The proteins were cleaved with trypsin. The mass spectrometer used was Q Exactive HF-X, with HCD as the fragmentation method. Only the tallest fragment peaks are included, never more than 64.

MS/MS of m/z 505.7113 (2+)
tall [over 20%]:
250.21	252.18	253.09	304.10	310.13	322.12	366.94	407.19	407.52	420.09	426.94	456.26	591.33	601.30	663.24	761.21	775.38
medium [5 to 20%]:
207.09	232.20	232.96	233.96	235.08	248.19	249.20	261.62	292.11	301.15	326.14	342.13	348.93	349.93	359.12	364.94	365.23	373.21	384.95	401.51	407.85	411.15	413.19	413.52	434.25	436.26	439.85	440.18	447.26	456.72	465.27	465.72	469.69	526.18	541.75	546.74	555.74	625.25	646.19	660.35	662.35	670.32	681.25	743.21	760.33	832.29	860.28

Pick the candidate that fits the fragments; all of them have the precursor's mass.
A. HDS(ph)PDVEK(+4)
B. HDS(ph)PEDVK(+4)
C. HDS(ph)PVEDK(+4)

Answer: B
Matched b and y fragment ions: 4 for A, 8 for B and 4 for C.

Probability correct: 0.99
Marked peaks:
y2-H2O: 232.20
b2-H2O: 235.08
y2: 250.21
b2: 253.09
b3-H3PO4: 322.12
internal PED: 342.13
y3: 365.23
b3: 420.09
precursor-H3PO4++: 456.72
y5: 591.33
b5: 646.19
y6-H3PO4: 660.35
b6-H3PO4: 663.24
b6: 761.21
y7-H3PO4: 775.38
a7: 832.29
b7: 860.28